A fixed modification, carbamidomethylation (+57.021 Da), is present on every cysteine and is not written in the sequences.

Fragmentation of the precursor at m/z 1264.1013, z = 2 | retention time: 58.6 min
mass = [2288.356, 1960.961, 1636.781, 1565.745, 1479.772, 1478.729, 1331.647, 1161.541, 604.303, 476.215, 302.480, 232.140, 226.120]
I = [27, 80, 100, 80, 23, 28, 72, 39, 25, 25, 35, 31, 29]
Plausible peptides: {"ATFCSPQVASFGLTEQQAKDEGR": "90%"}
Modifications: only the fixed ones | Molecular formula: C107H167N31O38S | Theoretical neutral mass: 2526.1809 Da | Backbone bonds with an ion: 8 of 22 | Neutral mass: 2526.188 Da
Assigned peaks: [(226.120, "int PQ"), (232.140, "y2+"), (604.303, "y5+"), (1161.541, "y10+"), (1331.647, "y12+"), (1478.729, "y13+"), (1565.745, "y14+"), (1636.781, "y15+"), (1960.961, "y18+")]

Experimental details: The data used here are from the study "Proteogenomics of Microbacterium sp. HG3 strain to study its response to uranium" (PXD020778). The specimen is from Microbacterium sp. Experimental condition: strain: HG3. Protease for the digest: trypsin. Spectra from Q Exactive HF.